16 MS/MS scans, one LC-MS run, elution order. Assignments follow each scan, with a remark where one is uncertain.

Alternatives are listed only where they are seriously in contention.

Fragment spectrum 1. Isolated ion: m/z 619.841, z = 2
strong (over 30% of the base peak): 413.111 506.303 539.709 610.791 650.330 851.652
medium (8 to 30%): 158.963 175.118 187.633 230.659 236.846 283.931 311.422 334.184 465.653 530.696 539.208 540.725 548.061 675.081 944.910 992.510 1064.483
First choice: unidentified

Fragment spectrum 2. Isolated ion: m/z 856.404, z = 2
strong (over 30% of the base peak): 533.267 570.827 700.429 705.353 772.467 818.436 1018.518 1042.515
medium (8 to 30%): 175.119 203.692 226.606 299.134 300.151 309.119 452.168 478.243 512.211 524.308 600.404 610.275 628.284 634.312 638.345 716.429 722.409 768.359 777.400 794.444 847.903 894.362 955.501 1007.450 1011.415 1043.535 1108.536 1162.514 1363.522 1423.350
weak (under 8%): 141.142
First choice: (-17.03)-QAGSANSASHLATPSSSR
Certainty: 90%
Lower-ranked matches: none found
Modifications: cyclisation to pyroglutamate on the N-terminus
Matched intensity: 45%
From protein: Similar to chromosome 13 open reading frame 7 (Predicted) (Obi1, A6HUB2)
Peak labels:
y1 +R	175.119
y5	533.267
y6 +T	634.312
y7 +A	705.353
y8 +L	818.436
y9 +H	955.501
y9(2+)	478.243
y10 +S	1042.515
b6	512.211
b10	894.362
b11 +L	1007.450
b4-H2O	309.119
b13-NH3	1162.514
precursor-NH3(2+)	847.903

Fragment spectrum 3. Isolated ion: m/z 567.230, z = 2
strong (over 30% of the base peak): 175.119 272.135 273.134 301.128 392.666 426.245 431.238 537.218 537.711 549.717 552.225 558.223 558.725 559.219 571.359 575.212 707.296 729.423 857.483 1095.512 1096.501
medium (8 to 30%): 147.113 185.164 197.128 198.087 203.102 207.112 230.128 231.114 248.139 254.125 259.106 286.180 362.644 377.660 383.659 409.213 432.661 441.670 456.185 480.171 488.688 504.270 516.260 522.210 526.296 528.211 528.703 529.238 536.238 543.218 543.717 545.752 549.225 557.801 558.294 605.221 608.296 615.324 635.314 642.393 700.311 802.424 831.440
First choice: not identified

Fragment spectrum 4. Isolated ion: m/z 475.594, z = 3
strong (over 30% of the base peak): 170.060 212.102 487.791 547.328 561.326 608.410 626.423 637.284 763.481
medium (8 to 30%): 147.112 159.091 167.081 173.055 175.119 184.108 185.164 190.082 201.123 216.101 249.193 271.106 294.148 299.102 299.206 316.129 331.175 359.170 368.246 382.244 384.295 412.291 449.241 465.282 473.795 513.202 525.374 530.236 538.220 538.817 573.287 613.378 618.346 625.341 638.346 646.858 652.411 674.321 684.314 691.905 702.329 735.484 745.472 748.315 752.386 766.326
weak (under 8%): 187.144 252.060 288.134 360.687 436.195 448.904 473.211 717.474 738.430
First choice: unassigned

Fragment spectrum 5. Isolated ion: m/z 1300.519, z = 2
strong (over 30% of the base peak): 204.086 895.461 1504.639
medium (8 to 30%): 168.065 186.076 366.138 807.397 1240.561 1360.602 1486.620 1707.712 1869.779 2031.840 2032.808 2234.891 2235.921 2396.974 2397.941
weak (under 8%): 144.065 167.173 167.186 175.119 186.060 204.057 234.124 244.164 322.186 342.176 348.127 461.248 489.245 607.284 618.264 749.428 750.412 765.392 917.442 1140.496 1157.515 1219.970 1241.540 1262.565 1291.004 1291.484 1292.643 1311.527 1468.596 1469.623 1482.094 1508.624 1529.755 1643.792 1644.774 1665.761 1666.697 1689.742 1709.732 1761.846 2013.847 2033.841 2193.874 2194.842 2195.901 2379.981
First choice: not identified

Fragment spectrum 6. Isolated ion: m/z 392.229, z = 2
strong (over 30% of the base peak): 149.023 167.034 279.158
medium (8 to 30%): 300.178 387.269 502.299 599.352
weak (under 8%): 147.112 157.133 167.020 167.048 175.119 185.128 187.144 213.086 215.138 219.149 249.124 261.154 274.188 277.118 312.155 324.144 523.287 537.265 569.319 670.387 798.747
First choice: unidentified

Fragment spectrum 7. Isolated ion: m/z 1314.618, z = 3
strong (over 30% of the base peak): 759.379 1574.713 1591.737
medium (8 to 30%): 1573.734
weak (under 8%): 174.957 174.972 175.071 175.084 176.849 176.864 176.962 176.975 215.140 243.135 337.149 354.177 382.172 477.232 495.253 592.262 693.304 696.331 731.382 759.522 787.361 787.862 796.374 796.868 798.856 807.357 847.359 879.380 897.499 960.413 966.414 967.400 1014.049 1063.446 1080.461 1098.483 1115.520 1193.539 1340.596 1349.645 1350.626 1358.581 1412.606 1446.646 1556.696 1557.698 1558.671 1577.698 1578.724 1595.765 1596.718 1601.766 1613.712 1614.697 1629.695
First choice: unidentified

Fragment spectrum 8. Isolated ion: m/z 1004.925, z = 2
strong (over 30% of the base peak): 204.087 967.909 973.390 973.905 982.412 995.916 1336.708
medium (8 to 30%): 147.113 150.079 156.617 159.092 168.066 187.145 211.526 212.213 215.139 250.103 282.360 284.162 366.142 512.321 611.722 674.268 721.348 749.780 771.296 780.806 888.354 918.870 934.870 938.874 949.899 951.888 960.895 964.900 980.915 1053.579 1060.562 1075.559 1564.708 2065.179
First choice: no reliable match

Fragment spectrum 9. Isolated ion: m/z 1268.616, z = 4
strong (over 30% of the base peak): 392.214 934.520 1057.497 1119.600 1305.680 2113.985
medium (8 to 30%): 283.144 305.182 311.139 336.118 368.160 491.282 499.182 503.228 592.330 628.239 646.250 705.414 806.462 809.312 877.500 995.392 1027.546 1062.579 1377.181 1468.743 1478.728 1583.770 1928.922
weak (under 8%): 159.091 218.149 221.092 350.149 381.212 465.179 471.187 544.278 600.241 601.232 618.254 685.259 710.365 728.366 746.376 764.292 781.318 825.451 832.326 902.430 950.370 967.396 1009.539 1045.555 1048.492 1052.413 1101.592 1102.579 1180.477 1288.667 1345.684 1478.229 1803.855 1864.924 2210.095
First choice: unassigned

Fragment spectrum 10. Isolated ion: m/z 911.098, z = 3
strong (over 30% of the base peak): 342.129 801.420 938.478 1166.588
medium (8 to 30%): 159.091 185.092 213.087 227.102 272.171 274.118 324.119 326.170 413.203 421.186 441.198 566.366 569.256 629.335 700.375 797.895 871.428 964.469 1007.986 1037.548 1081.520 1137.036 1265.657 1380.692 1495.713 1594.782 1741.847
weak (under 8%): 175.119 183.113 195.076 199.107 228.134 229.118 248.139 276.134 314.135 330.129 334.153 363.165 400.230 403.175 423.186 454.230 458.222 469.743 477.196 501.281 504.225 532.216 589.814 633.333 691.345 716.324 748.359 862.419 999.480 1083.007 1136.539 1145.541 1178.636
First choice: unknown

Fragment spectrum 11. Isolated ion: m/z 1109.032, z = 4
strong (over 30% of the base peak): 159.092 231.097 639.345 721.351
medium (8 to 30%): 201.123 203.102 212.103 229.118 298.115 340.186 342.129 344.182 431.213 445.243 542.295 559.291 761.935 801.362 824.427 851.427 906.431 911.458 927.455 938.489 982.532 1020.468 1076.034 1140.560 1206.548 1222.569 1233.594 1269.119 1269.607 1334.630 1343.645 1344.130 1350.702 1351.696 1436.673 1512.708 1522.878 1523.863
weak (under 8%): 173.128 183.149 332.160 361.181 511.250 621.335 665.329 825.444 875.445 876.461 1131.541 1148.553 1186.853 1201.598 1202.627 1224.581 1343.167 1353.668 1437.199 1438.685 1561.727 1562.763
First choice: none found

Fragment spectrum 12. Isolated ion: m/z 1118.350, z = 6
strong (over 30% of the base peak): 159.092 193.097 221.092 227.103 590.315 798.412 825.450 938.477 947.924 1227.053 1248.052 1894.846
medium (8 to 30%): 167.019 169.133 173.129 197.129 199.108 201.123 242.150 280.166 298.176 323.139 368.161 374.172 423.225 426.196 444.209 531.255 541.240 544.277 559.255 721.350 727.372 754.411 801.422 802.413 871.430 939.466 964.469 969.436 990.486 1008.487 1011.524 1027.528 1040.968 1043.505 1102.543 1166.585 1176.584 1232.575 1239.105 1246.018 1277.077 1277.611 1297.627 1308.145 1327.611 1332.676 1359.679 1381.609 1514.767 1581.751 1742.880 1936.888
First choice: no peptide assigned

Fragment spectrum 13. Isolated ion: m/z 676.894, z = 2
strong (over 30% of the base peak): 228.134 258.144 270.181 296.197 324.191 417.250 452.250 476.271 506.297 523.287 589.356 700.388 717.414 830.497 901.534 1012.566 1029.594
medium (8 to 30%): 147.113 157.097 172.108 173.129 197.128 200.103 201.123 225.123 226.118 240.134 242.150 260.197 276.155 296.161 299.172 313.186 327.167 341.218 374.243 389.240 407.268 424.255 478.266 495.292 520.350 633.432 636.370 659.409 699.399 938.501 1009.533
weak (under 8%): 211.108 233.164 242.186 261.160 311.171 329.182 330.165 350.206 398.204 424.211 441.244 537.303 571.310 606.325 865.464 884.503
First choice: (-17.03)-QLVQALQISLEK
Certainty: 99%
Lower-ranked matches: none found
Modifications: cyclisation to pyroglutamate on the N-terminus
Matched intensity: 77%
From protein: Golgin A3 (Golga3, D3ZLD5)
Peak labels:
y1 +K	147.113
y2 +E	276.155
y3 +L	389.240
y4 +S	476.271
y5 +I	589.356
y6 +Q	717.414
y7 +L	830.497
y8 +A	901.534
y9 +Q	1029.594
b2 +(-17.03)-QL	225.123
b3 +V	324.191
b4 +Q	452.250
b5 +A	523.287
b6 +L	636.370
y2-H2O	258.144
y6-H2O	699.399
y6-NH3	700.388
y6-H2O(2+)	350.206
y8-NH3	884.503
y9-NH3	1012.566
y9-H2O(2+)	506.297
a2	197.128
a3	296.197
a4	424.255
a5	495.292
QA-CO internal	172.108
IS-CO internal	173.129
QA internal	200.103
IS internal	201.123
VQ internal	228.134
LQ internal	242.150
VQA internal	299.172
QIS-H2O internal	311.171
QAL internal	313.186
QIS internal	329.182
SLE internal	330.165
LVQ internal	341.218
QALQ internal	441.244

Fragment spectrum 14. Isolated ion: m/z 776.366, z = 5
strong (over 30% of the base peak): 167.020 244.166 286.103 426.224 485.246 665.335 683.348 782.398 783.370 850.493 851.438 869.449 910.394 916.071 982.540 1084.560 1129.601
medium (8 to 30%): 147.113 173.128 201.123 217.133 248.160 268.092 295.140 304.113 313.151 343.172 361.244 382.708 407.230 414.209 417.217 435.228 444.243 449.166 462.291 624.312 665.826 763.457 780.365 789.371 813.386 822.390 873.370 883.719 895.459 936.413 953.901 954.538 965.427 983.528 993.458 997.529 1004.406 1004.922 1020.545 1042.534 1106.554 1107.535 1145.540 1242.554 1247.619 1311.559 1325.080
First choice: not identified

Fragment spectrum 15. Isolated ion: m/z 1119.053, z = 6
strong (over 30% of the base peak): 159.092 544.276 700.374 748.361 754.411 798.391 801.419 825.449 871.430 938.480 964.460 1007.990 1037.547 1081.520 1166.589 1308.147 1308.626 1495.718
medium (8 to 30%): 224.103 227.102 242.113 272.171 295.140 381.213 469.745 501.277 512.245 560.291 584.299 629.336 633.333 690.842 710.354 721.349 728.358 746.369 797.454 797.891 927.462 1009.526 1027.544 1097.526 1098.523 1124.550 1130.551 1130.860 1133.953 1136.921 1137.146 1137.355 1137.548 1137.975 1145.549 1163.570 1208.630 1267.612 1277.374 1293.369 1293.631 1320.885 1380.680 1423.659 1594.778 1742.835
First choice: not identified

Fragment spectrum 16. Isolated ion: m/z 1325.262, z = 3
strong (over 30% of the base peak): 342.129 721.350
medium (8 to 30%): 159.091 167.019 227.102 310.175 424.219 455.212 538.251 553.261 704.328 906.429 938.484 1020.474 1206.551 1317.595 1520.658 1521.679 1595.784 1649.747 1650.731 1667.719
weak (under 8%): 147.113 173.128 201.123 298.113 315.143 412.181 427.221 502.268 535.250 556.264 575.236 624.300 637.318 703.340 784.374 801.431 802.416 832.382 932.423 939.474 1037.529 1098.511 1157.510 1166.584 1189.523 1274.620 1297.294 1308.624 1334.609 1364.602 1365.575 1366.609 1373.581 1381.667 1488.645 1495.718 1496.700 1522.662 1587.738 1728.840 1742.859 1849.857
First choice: no peptide assigned

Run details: The sample derives from Rattus norvegicus. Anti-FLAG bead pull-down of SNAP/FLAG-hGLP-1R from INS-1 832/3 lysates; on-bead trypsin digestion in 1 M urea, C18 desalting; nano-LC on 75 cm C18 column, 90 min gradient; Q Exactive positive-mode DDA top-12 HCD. Recorded for this sample: material: beta cell line (insulinoma cells); extract: anti-FLAG co-immunoprecipitate, on-bead tryptic digest. Proteins were cut into peptides with trypsin. Data were collected with HCD fragmentation on Q Exactive.